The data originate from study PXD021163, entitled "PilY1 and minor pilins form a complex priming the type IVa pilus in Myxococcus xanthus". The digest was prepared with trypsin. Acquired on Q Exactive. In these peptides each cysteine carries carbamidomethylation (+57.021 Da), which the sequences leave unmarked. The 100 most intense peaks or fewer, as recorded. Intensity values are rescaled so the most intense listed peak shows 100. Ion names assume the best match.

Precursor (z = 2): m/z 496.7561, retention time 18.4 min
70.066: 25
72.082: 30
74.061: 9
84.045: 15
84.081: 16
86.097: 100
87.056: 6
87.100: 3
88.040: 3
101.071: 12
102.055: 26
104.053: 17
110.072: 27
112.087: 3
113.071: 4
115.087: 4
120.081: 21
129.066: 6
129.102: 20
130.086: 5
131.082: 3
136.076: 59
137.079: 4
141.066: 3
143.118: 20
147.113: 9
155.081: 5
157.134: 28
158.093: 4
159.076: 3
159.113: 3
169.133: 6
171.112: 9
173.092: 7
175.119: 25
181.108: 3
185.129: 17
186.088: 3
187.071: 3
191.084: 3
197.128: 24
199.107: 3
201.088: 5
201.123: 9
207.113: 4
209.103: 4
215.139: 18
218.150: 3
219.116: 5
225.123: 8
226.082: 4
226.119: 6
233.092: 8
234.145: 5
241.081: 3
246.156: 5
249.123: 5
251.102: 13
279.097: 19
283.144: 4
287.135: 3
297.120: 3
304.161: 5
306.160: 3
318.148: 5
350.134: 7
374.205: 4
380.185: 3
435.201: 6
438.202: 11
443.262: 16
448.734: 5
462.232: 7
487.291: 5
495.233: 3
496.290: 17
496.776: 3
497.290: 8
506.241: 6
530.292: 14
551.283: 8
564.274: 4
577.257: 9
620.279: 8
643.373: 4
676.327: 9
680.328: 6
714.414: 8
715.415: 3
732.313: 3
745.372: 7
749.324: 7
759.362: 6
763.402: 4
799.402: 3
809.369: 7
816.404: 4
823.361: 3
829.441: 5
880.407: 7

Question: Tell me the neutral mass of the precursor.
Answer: 991.498 Da, from (m/z − 1.00728) × 2.

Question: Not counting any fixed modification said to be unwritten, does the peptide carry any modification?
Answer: Nope.

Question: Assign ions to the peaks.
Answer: imm(P) (70.066), imm(Q-NH3) (84.045), imm(K-NH3) (84.081), imm(L/I) (86.097), imm(L/I) isotope (87.100), imm(D) (88.040), imm(Q) (101.071), y1-H2O (129.102), y1-NH3 (130.086), imm(Y) (136.076), imm(Y) isotope (137.079), y1 (147.113), y2-NH3 (201.123), y2 (218.150), a2 (251.102), b2 (279.097), b3 (350.134), y4 (443.262), y5 (530.292), y6 (643.373), y7 (714.414), y7 isotope (715.415), y8 (829.441)

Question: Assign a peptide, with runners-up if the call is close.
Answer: {"YDAISPQAK": "very high"}
Likely co-fragmented peptide: GIM[Oxidation]VDSEAR (2+, m/z 497.24): b2 (171.112), y1 (175.119), y2 (246.156), b3 (318.148), y4 (462.232), y5 (577.257), y6 (676.327), y7 (823.361)